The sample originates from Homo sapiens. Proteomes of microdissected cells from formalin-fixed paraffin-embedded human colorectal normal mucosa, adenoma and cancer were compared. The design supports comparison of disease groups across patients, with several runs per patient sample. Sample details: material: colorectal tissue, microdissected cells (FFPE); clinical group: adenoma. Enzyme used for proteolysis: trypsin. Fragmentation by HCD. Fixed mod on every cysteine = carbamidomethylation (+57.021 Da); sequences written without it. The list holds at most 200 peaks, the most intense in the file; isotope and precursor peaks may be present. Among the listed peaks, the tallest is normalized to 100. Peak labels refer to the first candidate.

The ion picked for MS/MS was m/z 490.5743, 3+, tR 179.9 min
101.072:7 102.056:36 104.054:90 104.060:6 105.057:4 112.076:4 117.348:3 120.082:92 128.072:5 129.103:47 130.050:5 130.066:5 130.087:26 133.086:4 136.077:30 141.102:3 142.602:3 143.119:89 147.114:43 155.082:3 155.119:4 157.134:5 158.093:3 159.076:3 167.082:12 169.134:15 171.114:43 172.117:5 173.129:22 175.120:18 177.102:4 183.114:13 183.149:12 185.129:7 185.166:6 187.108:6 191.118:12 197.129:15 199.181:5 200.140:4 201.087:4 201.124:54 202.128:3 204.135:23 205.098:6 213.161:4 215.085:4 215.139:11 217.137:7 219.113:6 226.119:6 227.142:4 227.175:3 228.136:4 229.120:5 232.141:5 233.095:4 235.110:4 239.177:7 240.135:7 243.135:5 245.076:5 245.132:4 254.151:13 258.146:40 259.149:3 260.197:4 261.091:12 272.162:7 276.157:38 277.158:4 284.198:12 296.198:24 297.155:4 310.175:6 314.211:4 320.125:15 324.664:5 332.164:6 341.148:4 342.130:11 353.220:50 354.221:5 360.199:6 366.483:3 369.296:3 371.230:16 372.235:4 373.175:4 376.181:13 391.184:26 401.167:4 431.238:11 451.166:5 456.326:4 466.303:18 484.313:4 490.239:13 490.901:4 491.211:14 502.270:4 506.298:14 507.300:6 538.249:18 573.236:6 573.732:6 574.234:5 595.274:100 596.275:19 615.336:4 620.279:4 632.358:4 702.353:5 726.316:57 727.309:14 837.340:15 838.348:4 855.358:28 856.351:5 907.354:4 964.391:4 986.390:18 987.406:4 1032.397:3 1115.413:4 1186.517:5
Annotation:
147.114 → y1
276.157 → y2
391.184 → y3
538.249 → y4
595.274 → y5
726.316 → y6
855.358 → y7
986.390 → y8
1186.517 → y10
171.114 → b2
284.198 → b3
371.230 → b4
484.313 → b5
129.103 → y1-H2O
130.087 → y1-NH3
258.146 → y2-H2O
130.066 → y2-NH3^2
373.175 → y3-H2O
837.340 → y7-H2O
353.220 → b4-H2O
466.303 → b5-H2O
143.119 → a2
173.129 → internal IS-CO
177.102 → internal GF-CO
183.114 → internal IS-H2O
185.166 → internal VI-CO
201.124 → internal IS
205.098 → internal GF
213.161 → internal VI
217.137 → internal LM-CO
233.095 → internal ME-CO
245.076 → internal DE
245.132 → internal LM
261.091 → internal ME
296.198 → internal ISL-H2O
314.211 → internal ISL
320.125 → internal GFD
332.164 → internal SLM
451.166 → internal MGFD
102.056 → imm. E
104.054 → imm. M
120.082 → imm. F
105.057 → imm. M 13C
172.117 → b2 13C
202.128 → internal IS 13C
259.149 → y2-H2O 13C
277.158 → y2 13C
354.221 → b4-H2O 13C
372.235 → b4 13C
596.275 → y5 13C
838.348 → y7-H2O 13C
ID: AVISLMEMGFDEK - 0.99
Chemical formula: C64H104N14O21S2 | Share of listed intensity explained: 69% | Protein's organism: Homo sapiens | Measured neutral mass: 1468.701 Da